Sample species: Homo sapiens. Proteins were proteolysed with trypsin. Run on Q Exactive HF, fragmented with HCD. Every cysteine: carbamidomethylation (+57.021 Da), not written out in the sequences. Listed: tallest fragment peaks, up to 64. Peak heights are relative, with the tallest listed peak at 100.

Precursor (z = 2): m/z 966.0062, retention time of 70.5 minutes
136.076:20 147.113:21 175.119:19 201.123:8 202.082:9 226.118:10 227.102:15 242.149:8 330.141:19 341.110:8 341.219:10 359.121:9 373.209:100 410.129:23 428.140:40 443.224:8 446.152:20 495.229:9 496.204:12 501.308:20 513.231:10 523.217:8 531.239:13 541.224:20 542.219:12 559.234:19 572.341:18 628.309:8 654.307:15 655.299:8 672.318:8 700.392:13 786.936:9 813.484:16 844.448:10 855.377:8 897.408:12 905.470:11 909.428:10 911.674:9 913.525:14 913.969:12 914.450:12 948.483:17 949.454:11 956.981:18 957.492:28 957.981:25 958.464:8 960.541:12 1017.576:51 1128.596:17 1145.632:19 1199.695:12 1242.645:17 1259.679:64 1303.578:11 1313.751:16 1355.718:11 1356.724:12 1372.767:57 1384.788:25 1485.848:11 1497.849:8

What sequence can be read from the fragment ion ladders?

From precursor m/z 966.0062 and charge 2+, the neutral mass comes to 1929.998 Da.

Reading the y ions from the C-terminus, with water plus a proton (19.018) as the start:
y1 147.113: +128.095 = K
y3 373.209: +226.096 = tentatively E + P, order unknown
y4 501.308: +128.099 = K
y5 572.341: +71.033 = A
y6 700.392: +128.051 = Q
y7 813.484: +113.092 = L/I
y8 960.541: +147.057 = F
y9 1017.576: +57.035 = G
y10 1145.632: +128.056 = Q
y11 1259.679: +114.047 = N
y12 1372.767: +113.088 = L/I
y13 1485.848: +113.081 = L/I
Last y ion to whole peptide (MH+): 445.16 = an unread stretch

b series, read from the N-terminus, beginning at a proton (1.007):
b(n) 359.121: +358.114 = an unread stretch
b(n) 446.152: +87.031 = S
b(n) 559.234: +113.082 = L/I
b(n) 672.318: +113.084 = L/I

What the steps support is <358.114>SLLNQGFLQAK<226.096>K; they leave the rest open. Mass does not tell L from I, so L stands for either.

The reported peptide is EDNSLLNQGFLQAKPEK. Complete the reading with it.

358.114 Da is EDN, whose residues add up to 358.112.
226.096 Da is PE, whose residues add up to 226.095.
Calculated mass 1929.980 Da; observed 1929.998 Da.

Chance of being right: 0.99
Annotation: y1 147.11, SL internal 201.12, NS internal 202.08, PE internal 227.10, LQ internal 242.15, b3-H2O 341.11, LLN internal 341.22, b3 359.12, y3 373.21, b4-H2O 428.14, b4 446.15, y4 501.31, a5 531.24, b5-H2O 541.22, b5-NH3 542.22, b5 559.23, y5 572.34, b6-H2O 654.31, b6-NH3 655.30, b6 672.32, y6 700.39, y14^2+ 786.94, y7 813.48, b8-NH3 897.41, precursor-H2O^2+ 956.98, precursor-NH3^2+ 957.49, y8 960.54, y9 1017.58, y10-NH3 1128.60, y10 1145.63, y11-NH3 1242.65, y11 1259.68, y12-NH3 1355.72, y12-NH3 isotope 1356.72, y12 1372.77, y13 1485.85